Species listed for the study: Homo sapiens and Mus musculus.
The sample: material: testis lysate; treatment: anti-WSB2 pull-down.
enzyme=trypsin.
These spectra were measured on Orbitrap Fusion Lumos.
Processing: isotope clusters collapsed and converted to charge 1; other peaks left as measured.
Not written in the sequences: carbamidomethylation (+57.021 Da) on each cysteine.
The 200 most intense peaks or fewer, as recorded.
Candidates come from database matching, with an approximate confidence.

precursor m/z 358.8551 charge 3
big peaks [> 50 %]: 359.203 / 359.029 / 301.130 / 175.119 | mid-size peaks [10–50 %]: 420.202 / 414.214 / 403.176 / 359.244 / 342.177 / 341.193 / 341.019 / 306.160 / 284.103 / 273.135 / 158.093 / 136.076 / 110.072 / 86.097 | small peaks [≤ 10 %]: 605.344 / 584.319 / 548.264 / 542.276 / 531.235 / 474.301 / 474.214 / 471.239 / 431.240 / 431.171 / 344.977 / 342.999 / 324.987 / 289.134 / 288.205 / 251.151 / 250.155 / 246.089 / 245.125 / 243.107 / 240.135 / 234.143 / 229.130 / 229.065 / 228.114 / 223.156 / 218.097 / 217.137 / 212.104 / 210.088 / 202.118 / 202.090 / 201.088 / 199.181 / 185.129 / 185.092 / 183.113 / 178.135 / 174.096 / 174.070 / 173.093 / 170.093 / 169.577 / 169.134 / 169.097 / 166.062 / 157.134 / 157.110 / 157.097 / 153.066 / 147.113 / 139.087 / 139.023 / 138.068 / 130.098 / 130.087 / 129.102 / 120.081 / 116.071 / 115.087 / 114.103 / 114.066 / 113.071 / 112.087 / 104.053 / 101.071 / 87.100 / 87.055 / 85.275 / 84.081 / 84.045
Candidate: YHIIGANMR (prob. 99%)
PTMs: none
Molecular formula: C47H75N15O12S
Theoretical neutral mass: 1073.5440 Da
Precursor error: -0.5 ppm
Backbone bonds with an ion: 7 of 8
Measured neutral mass: 1073.543 Da
Explained peaks: imm(L/I) = 86.097, imm(N) = 87.055, imm(L/I)+i = 87.100, imm(M) = 104.053, imm(H) = 110.072, imm(R-NH3) = 112.087, imm(Y) = 136.076, y1-H2O = 157.110, y1-NH3 = 158.093, y1 = 175.119, internal NM-CO = 218.097, internal HI-CO = 223.156, internal GAN = 243.107, internal NM = 246.089, internal HI = 251.151, a2 = 273.135, y2-NH3 = 289.134, b2 = 301.130, y2 = 306.160, y3-NH3 = 403.176, b3 = 414.214, y3 = 420.202, y4-NH3 = 474.214, y5-NH3 = 531.235, y5 = 548.264, b5 = 584.319